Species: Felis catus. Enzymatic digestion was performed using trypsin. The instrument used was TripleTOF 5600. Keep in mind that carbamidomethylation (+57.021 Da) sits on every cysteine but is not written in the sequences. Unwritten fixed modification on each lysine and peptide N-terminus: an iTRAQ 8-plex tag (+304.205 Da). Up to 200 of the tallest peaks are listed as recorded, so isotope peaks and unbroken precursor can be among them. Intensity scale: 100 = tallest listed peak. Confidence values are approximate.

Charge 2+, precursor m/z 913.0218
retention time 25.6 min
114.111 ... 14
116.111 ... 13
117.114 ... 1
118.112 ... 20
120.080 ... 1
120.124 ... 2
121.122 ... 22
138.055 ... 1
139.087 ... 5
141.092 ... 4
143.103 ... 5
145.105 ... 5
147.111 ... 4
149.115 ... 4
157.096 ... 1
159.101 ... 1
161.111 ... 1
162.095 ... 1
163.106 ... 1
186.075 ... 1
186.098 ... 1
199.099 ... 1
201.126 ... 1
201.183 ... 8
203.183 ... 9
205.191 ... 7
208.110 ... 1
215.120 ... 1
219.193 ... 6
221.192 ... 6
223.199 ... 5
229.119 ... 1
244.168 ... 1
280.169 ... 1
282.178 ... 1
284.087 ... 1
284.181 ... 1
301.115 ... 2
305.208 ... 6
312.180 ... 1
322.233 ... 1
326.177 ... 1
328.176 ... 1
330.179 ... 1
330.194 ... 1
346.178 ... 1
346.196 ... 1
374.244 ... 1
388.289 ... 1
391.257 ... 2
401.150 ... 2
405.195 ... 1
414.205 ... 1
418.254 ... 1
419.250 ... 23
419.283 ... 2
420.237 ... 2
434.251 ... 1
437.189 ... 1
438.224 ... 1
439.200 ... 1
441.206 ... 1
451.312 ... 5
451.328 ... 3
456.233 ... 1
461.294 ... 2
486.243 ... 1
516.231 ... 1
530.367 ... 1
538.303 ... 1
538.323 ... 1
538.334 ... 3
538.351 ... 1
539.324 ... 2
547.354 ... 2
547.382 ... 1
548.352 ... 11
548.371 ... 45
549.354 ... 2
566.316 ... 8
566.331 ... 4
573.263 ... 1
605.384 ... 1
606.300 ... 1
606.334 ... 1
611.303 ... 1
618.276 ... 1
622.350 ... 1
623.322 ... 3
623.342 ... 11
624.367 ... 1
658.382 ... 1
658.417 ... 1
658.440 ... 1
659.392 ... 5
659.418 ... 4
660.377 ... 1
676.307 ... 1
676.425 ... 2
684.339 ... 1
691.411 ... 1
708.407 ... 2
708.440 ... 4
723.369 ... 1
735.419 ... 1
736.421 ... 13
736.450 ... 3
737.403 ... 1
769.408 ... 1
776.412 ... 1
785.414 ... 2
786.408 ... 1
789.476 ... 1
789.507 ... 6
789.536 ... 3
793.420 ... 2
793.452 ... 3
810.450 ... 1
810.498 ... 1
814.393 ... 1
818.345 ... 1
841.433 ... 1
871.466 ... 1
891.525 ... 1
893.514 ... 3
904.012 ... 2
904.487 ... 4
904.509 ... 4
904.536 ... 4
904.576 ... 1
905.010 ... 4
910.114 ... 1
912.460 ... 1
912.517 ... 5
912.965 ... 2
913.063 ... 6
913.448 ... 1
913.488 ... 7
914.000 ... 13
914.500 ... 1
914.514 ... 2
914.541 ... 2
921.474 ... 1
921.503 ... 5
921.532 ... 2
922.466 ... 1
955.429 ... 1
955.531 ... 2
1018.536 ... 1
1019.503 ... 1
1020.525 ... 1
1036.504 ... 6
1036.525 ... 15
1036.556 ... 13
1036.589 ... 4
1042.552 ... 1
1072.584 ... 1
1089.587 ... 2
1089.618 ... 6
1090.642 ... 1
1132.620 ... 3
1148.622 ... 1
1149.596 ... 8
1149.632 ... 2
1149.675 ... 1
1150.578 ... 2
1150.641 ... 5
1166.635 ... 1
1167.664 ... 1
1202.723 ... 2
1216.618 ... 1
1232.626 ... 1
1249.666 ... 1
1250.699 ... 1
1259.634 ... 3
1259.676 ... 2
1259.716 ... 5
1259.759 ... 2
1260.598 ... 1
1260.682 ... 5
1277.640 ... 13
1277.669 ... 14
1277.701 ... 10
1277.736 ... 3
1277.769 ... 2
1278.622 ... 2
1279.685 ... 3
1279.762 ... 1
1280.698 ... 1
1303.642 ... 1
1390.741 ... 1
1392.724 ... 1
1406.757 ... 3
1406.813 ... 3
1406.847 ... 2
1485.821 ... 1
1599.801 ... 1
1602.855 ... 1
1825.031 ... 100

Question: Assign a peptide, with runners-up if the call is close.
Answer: NFGIGQDIQPK
Assignment confidence: firm

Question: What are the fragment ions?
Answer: 451.312 is y1 +K; 548.371 is y2 +P; 676.425 is y3 +Q; 789.507 is y4 +I; 904.536 is y5 +D; 1089.618 is y7 +GQ; 1202.723 is y8 +I; 1259.716 is y9 +G; 1406.813 is y10 +F; 419.250 is b1 +N; 566.331 is b2 +F; 623.342 is b3 +G; 736.421 is b4 +I; 793.452 is b5 +G; 921.503 is b6 +Q; 1036.525 is b7 +D; 1149.632 is b8 +I; 1277.669 is b9 +Q; 658.417 is y3-H2O; 659.392 is y3-NH3; 1072.584 is y7-NH3; 776.412 is b5-NH3; 904.487 is b6-NH3; 1018.536 is b7-H2O; 1019.503 is b7-NH3; 1259.676 is b9-H2O; 391.257 is a1; 538.334 is a2; 893.514 is a6; 904.012 is parent-H2O²⁺; 904.509 is parent-NH3²⁺; 1825.031 is parent; 301.115 is internal GQD; 305.208 is cleaved tag; 114.111 is reporter; 116.111 is reporter; 117.114 is reporter; 118.112 is reporter; 121.122 is reporter; 905.010 is parent-NH3²⁺ 13C

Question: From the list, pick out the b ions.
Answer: b1, b2, b3, b4, b5, b6, b7, b8 and b9.